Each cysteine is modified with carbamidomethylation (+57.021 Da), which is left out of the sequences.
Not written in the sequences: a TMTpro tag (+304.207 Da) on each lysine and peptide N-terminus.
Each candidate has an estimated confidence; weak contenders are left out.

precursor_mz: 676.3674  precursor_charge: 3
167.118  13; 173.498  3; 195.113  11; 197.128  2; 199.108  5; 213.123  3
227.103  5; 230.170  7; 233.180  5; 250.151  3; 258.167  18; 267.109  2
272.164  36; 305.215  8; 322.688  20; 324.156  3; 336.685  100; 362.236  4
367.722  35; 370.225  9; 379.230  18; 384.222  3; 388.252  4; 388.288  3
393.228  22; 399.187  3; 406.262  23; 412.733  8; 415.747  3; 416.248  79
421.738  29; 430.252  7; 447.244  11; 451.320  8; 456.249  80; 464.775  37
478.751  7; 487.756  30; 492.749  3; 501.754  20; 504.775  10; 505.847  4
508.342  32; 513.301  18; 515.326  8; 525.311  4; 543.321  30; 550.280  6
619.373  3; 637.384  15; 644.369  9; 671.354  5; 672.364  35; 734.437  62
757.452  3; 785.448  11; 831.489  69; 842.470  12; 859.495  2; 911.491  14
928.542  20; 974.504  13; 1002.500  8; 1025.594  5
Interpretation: THEIGCPPPPEGK
Chance of being right: 0.99
Modified residues: only the fixed ones
Elemental formula: C77[13C]14H145N19[15N]4O26S
Precursor mass error: +0.0 ppm
Explained intensity: 75%
Precursor neutral mass: 2026.080 Da
Order not fixed by the main ion series: none
Labelled peaks:
167.118 int. PP-CO
195.113 int. PP
199.108 int. PE-CO
227.103 int. PE
267.109 int. HE
272.164 b2++
305.215 tag ion
324.156 int. PPE
336.685 b3++
367.722 y4++
384.222 b4-H2O++
393.228 b4++
406.262 b1
412.733 b5-H2O++
416.248 y5++
421.738 b5++
451.320 y1
464.775 y6++
492.749 b6-H2O++
501.754 b6++
508.342 y2
513.301 y7++
515.326 a2
525.311 b2-H2O
543.321 b2
550.280 b7++
619.373 y3-H2O
637.384 y3
644.369 a3
672.364 b3
734.437 y4
757.452 a4
785.448 b4
831.489 y5
842.470 b5
928.542 y6
974.504 a6
1002.500 b6
1025.594 y7

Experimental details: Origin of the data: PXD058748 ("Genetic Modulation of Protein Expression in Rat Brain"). Source species: Rattus norvegicus. Conditions of this sample: material: whole brain. Digestion was done with trypsin. Acquisition details: instrument Orbitrap Fusion, fragmentation HCD.